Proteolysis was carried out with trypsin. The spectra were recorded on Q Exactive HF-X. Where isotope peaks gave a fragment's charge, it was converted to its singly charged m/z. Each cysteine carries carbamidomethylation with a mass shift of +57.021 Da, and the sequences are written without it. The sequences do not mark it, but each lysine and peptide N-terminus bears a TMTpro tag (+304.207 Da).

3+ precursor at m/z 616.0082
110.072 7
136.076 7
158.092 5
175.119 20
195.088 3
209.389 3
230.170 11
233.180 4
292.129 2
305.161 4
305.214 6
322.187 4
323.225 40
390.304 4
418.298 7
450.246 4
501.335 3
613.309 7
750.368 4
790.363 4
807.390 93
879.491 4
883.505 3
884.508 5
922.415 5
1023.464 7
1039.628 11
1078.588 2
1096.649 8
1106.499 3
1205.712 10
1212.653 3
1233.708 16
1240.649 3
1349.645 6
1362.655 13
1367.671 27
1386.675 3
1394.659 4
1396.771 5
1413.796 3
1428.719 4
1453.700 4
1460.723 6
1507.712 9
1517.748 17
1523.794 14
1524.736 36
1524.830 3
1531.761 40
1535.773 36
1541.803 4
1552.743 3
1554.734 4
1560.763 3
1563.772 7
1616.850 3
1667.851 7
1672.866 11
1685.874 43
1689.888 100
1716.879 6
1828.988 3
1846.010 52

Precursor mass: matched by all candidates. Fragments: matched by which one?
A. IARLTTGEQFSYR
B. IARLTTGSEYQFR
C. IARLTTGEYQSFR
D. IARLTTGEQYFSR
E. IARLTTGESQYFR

IARLTTGSEYQFR (B). b and y ions matched to peaks: 4 for A, 10 for B, 6 for C, 4 for D and 8 for E.

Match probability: 0.98
Fragment ions:
ion	m/z
imm. Y	136.076
y1-NH3	158.092
y1	175.119
y2-NH3	305.161
whole tag	305.214
y2	322.187
b3²⁺	323.225
a1	390.304
b1	418.298
y3	450.246
y4	613.309
a9	1205.712
b9	1233.708
b10	1396.771
y12	1428.719
b11	1524.830
p	1846.010